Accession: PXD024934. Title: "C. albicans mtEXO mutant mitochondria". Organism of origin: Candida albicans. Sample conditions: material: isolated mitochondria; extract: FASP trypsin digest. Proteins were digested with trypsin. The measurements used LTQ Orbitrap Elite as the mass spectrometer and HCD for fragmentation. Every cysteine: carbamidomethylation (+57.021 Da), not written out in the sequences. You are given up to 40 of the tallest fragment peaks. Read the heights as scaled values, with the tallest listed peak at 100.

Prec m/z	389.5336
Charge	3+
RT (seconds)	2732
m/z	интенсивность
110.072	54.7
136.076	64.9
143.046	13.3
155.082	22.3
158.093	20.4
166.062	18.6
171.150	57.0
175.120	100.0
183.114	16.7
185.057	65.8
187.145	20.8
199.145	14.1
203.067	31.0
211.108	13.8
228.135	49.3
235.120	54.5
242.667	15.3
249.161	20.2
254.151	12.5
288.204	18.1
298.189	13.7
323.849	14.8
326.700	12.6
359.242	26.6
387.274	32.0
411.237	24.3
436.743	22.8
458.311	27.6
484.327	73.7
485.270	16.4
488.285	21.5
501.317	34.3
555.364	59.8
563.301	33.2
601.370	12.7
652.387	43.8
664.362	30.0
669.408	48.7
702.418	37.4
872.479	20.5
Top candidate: DDPHTIEALR
Match confidence: firm, 99%
PTMs: none; Elemental formula: C49H79N15O18; Calculated monoisotopic mass: 1165.5728 Da; Precursor mass error: +5.3 ppm; Explained intensity: 27%; Organism: Candida albicans; Measured neutral mass: 1165.579 Da; Order not shown by the fragments: D1-H4
Ions assigned:
H immonium 110.072
y1-NH3 158.093
y1 175.120
a2 203.067
y2 288.204
y3 359.242
y7-H2O(2+) 411.237
y4 488.285
y5 601.370
y6 702.418